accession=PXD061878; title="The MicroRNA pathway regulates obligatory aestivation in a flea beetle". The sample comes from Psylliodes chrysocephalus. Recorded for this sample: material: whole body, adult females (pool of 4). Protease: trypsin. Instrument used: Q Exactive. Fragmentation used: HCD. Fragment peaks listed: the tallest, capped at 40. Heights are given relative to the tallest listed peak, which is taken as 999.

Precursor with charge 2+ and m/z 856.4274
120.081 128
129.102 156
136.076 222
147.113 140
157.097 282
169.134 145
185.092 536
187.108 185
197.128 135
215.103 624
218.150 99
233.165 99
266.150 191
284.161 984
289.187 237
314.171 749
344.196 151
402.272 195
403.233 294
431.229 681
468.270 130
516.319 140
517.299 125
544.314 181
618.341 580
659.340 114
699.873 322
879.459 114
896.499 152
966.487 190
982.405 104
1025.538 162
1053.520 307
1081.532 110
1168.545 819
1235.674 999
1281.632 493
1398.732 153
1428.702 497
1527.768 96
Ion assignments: 147.113 (y1 +K) | 218.150 (y2 +A) | 289.187 (y3 +A) | 402.272 (y4 +I) | 517.299 (y5 +D) | 879.459 (y8 +TNF) | 966.487 (y9 +S) | 1053.520 (y10 +S) | 1168.545 (y11 +D) | 1281.632 (y12 +I) | 1428.702 (y13 +F) | 1527.768 (y14 +V) | 185.092 (b2 +SP) | 284.161 (b3 +V) | 431.229 (b4 +F) | 544.314 (b5 +I) | 659.340 (b6 +D) | 129.102 (y1-H2O) | 266.150 (b3-H2O) | 157.097 (a2) | 403.233 (a4) | 516.319 (a5) | 169.134 (internal-PV-CO) | 197.128 (internal-PV) | 344.196 (internal-PVF) | 120.081 (Imm-F)
Best candidate: SPVFIDSSTNFDIAAK, confident, 99%
Mods: none; Molecular formula: C77H118N18O26; Theoretical neutral mass: 1710.8465 Da; Bond coverage: 12 of 15; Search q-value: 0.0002; From protein: Aldehyde dehydrogenase (PSYICH_LOCUS11293, A0A9P0CZM6); Species: Psylliodes chrysocephalus; Neutral mass: 1710.840 Da; Stretches of unproven order: S1-P2, T9-F11
Apparently also in the isolation window: DVVYPLESELVHGVR/2 at m/z 856.46, with 215.103 (b2) | 314.171 (b3) | 468.270 (y4) | 896.499 (y8) | 1025.538 (y9) | 1235.674 (y11) | 1398.732 (y12)